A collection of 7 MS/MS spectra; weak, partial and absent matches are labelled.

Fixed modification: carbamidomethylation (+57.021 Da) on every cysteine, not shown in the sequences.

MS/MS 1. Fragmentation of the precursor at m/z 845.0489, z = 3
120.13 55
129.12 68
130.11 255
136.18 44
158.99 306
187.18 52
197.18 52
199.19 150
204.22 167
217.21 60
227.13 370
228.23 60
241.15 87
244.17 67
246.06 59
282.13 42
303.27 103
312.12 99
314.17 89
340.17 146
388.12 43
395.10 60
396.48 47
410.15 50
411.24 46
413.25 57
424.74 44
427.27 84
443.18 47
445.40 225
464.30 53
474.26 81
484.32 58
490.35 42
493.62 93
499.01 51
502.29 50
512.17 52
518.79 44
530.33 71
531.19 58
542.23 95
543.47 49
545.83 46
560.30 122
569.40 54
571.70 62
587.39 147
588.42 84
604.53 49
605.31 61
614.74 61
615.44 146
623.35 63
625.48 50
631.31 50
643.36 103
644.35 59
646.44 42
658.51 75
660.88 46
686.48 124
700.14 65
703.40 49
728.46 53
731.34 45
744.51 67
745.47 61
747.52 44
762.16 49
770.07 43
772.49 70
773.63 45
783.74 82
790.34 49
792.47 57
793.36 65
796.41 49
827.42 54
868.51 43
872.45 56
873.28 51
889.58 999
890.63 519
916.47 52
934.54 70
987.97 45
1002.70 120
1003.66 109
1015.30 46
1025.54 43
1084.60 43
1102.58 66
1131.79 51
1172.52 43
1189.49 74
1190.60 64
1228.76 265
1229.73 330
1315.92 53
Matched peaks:
* 204.22 = y2
* 303.27 = y3
* 530.33 = y5
* 792.47 = y7
* 889.58 = y8
* 445.40 = y8++
* 1131.79 = y10
* 1228.76 = y11
* 1315.92 = y12
* 658.51 = y12++
* 282.13 = b2
* 410.15 = b4
* 130.11 = y1-NH3
* 187.18 = y2-NH3
* 241.15 = b3-H3PO4
* 312.12 = b4-H3PO4
* 413.25 = b5-H3PO4
* 560.30 = b6-H3PO4
* 790.34 = b8-H3PO4
* 934.54 = b10-H3PO4
* 1002.70 = y9 or b18++
* 120.13 = immonium F
* 158.99 = immonium W
* 890.63 = y8 isotope
Putative IDs: {"NS[+79.9663]GATFTEGSWSPELPFDNIVGK": "probable, 90%"}

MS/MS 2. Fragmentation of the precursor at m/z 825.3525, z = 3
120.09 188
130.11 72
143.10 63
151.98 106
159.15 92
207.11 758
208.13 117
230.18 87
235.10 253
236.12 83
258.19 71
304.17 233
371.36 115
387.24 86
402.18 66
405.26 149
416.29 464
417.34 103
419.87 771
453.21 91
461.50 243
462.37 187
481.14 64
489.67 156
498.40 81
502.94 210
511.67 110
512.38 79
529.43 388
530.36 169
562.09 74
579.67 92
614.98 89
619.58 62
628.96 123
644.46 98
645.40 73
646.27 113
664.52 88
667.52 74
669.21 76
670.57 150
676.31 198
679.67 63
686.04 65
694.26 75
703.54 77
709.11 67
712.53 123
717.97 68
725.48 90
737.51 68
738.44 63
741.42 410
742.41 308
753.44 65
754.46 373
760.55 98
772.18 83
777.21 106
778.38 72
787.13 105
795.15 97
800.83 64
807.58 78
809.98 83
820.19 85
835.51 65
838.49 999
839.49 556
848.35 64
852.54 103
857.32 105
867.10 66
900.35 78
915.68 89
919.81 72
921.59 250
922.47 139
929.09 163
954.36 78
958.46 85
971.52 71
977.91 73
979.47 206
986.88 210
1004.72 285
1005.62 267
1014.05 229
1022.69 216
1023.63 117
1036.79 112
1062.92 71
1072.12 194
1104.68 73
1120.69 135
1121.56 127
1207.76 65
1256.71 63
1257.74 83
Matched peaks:
* 416.29 = y4
* 529.43 = y5
* 644.46 = y6
* 741.42 = y7
* 371.36 = y7++
* 838.49 = y8
* 419.87 = y8++
* 703.54 = y12++
* 772.18 = y13++
* 1120.69 = y20++
* 235.10 = b2
* 402.18 = b3
* 921.59 = y9-H3PO4
* 304.17 = b3-H3PO4
* 405.26 = b4-H3PO4
* 971.52 = b10-H3PO4
* 1256.71 = b12-H3PO4
* 679.67 = b13-H3PO4++
* 809.98 = b14-H2O++
* 867.10 = b16-H3PO4++
* 207.11 = a2
* 857.32 = b8-H2O or y15++
* 120.09 = immonium F
* 159.15 = immonium W
* 417.34 = y4 isotope
* 530.36 = y5 isotope
* 839.49 = y8 isotope
* 922.47 = y9-H3PO4 isotope
Putative IDs: {"SFS[+79.9663]TGSDLGHWVTT[+79.9663]PPDIPGSR": "likely, 75%", "S[+79.9663]FSTGSDLGHWVTT[+79.9663]PPDIPGSR": "unlikely, 10%", "SFST[+79.9663]GSDLGHWVTT[+79.9663]PPDIPGSR": "unlikely, 5%", "SFSTGS[+79.9663]DLGHWVTT[+79.9663]PPDIPGSR": "unlikely, 5%"}
The doubt is over which residue is modified.

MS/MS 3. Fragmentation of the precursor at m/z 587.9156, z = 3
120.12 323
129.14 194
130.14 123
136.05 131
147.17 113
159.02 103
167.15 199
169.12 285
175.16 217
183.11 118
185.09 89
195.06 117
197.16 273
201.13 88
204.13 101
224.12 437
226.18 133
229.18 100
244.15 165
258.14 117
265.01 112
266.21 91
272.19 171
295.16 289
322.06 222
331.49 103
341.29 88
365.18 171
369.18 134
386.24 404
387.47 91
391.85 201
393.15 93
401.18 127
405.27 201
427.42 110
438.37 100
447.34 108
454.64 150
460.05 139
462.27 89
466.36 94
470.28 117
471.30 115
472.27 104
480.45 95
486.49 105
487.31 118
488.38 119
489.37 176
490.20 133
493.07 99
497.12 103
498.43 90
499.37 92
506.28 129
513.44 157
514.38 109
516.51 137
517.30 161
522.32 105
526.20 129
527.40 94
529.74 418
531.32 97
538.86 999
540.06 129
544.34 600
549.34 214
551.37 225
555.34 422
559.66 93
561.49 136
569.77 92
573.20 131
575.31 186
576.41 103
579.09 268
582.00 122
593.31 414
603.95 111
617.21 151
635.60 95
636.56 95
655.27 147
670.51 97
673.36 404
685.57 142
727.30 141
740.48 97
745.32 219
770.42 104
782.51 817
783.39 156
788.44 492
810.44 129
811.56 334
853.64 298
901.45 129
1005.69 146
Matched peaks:
* 175.16 = y1
* 386.24 = y3
* 487.31 = y4
* 544.34 = y5
* 673.36 = y6
* 788.44 = y7
* 901.45 = y8
* 272.19 = y2-NH3
* 369.18 = y3-NH3
* 470.28 = y4-NH3
* 258.14 = b3-H3PO4
* 745.32 = b14-H3PO4++
* 555.34 = prec-H3PO4+++
* 120.12 = immonium F
Putative IDs: {"TS[+79.9663]SFTEQLDEGTPNR": "unlikely, 35%", "TSS[+79.9663]FTEQLDEGTPNR": "unlikely, 30%", "T[+79.9663]SSFTEQLDEGTPNR": "unlikely, 20%", "TSSFT[+79.9663]EQLDEGTPNR": "unlikely, 10%"}
The doubt is over which residue is modified.

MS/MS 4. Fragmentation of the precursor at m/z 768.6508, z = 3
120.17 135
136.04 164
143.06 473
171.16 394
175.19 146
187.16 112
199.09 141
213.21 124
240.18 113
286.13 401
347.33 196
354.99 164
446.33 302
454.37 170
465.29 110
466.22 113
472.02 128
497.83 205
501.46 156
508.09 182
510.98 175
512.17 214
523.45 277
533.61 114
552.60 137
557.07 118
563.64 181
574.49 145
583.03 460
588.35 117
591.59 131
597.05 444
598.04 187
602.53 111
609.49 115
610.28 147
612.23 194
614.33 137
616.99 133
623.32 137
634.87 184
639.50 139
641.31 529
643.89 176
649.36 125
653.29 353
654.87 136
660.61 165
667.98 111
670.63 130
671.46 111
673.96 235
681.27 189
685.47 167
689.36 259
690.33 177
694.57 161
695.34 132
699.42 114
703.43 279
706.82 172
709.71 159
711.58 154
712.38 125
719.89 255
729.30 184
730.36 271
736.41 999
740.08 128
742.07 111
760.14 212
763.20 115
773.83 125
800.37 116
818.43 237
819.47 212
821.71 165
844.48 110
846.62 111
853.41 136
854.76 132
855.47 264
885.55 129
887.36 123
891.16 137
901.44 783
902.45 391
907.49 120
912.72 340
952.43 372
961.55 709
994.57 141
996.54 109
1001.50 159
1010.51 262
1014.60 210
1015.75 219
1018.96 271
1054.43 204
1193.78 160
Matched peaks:
* 175.19 = y1
* 347.33 = y3
* 446.33 = y4
* 689.36 = y5
* 818.43 = y6
* 961.55 = y15++
* 171.16 = b2
* 286.13 = b3
* 887.36 = b8
* 523.45 = b10++
* 597.05 = b11++
* 800.37 = y6-H2O
* 901.44 = y7-H3PO4
* 912.72 = y15-H3PO4++
* 952.43 = y15-H2O++
* 143.06 = a2
* 641.31 = y15+++ or y16-H3PO4+++
* 653.29 = b12++ or b16+++
* 736.41 = prec-H3PO4+++
* 120.17 = immonium F
* 902.45 = y7-H3PO4 isotope
Putative IDs: {"VADPDHDHTGFLT[+79.9663]EY[+79.9663]VATR": "possible, 55%", "VADPDHDHTGFLT[+79.9663]EYVAT[+79.9663]R": "possible, 40%"}
The doubt is over which residue is modified.

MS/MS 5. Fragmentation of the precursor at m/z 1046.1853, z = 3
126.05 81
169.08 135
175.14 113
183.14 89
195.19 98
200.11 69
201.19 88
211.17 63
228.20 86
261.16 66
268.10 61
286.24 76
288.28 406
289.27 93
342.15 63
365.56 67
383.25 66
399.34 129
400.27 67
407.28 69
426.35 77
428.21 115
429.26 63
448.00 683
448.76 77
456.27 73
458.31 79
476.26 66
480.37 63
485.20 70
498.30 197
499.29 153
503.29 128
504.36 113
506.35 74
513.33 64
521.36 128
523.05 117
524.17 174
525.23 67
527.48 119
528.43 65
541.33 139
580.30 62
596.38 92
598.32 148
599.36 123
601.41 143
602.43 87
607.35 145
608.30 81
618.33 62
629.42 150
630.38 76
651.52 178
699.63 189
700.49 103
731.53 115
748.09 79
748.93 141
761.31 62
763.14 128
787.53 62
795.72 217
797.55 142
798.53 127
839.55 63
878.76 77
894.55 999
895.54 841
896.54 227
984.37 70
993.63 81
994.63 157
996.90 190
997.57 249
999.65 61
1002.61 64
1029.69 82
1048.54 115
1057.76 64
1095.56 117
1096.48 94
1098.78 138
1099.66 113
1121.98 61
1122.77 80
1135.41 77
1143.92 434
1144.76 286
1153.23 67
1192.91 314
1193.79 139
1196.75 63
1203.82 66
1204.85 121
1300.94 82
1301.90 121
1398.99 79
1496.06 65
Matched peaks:
* 175.14 = y1
* 288.28 = y2
* 629.42 = y5
* 700.49 = y6
* 797.55 = y7
* 399.34 = y7++
* 894.55 = y8
* 448.00 = y8++
* 993.63 = y9
* 1300.94 = y12
* 699.63 = y13++
* 748.09 = y14++
* 521.36 = b6
* 618.33 = b7
* 731.53 = b8
* 503.29 = b6-H2O
* 996.90 = y19-H3PO4++ or y18++
* 630.38 = y5 isotope
Putative IDs: {"ASGSFAPISQTPPSFS[+79.9663]PPPPLVPPAPEDLR": "likely, 80%", "ASGSFAPISQTPPS[+79.9663]FSPPPPLVPPAPEDLR": "unlikely, 15%"}
The doubt is over which residue is modified.

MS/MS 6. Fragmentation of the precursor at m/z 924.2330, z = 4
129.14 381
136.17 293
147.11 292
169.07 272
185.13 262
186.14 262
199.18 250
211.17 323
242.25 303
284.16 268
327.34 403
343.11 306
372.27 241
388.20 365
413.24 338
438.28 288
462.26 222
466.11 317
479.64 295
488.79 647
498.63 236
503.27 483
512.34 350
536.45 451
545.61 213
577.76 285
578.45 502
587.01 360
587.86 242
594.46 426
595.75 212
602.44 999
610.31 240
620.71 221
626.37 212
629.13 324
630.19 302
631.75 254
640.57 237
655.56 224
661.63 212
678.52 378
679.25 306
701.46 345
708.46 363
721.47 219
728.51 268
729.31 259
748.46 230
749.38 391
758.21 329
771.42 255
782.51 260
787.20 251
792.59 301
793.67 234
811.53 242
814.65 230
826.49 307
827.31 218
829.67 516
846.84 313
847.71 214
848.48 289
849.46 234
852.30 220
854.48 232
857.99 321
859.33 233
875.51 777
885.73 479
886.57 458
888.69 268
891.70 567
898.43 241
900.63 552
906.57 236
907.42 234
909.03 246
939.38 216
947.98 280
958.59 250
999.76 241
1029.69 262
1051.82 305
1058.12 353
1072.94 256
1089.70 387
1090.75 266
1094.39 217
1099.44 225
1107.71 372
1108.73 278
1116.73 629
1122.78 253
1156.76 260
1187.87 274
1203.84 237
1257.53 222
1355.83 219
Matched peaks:
* 147.11 = y1
* 388.20 = y3
* 503.27 = y4
* 602.44 = y5
* 829.67 = y7
* 900.63 = y8
* 1029.69 = y9
* 1116.73 = y10
* 1187.87 = y11
* 594.46 = b5
* 875.51 = b8
* 438.28 = b8++
* 488.79 = b9++
* 1089.70 = b10
* 545.61 = b10++
* 1203.84 = b11
* 701.46 = b13++
* 758.21 = b14++
* 857.99 = b16++
* 1355.83 = y13-H2O
* 958.59 = b9-H2O
* 129.14 = a1 or y1-H2O
Putative IDs: {"RKPVLPALTINPTIAEGPS[+79.9663]PTSEGASEANLVDLQK": "likely, 70%", "RKPVLPALTINPTIAEGPSPTS[+79.9663]EGASEANLVDLQK": "unlikely, 15%", "RKPVLPALTINPTIAEGPSPT[+79.9663]SEGASEANLVDLQK": "unlikely, 10%"}
The doubt is over which residue is modified.

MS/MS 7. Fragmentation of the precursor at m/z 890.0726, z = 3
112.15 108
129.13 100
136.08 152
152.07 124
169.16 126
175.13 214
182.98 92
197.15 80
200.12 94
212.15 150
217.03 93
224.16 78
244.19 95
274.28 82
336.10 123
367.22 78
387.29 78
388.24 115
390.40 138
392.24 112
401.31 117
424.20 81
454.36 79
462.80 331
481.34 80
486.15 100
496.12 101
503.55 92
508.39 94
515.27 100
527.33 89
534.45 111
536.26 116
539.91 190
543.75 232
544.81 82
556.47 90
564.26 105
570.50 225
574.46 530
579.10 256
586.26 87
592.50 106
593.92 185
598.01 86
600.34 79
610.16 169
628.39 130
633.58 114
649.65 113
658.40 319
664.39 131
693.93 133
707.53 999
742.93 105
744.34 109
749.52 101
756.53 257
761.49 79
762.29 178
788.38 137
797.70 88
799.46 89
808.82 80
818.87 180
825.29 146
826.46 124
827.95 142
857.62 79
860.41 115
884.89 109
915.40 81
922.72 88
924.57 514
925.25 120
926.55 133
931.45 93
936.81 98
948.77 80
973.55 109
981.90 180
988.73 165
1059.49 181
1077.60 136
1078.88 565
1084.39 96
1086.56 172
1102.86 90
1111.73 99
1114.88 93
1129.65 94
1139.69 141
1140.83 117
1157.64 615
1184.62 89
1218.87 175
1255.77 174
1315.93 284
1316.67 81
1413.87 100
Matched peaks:
* 175.13 = y1
* 274.28 = y2
* 387.29 = y3
* 515.27 = y4
* 756.53 = y6
* 924.57 = y8
* 462.80 = y8++
* 981.90 = y9
* 1078.88 = y10
* 1316.67 = y12
* 1413.87 = y13
* 707.53 = y13++
* 742.93 = y14++
* 799.46 = y15++
* 860.41 = b8
* 1184.62 = b11
* 1255.77 = b12
* 1077.60 = b21++
* 574.46 = y11-H3PO4++
* 1218.87 = y12-H3PO4
* 610.16 = y12-H3PO4++
* 973.55 = b10-H3PO4
* 1086.56 = b11-H3PO4
* 1157.64 = b12-H3PO4
* 761.49 = a7
* 658.40 = y13-H3PO4++ or y12++
* 857.62 = prec-H3PO4+++
Putative IDs: {"GSGRS[+79.9663]S[+79.9663]PAPNLAPAS[+79.9663]PGPAQLQLVR": "possible, 50%", "GS[+79.9663]GRSS[+79.9663]PAPNLAPAS[+79.9663]PGPAQLQLVR": "possible, 40%", "GS[+79.9663]GRS[+79.9663]SPAPNLAPAS[+79.9663]PGPAQLQLVR": "unlikely, 10%"}
The doubt is over which residue is modified.

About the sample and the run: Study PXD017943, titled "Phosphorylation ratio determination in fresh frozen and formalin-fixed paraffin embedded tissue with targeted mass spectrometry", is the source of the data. Origin (species): Homo sapiens. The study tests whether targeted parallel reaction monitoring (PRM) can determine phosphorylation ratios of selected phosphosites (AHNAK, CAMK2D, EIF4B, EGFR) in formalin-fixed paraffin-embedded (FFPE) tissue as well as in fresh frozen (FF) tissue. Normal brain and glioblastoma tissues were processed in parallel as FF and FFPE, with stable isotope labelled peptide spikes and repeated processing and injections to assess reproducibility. The instrument used was Orbitrap Fusion Lumos. Expect fragment mass errors of up to 0.5 m/z.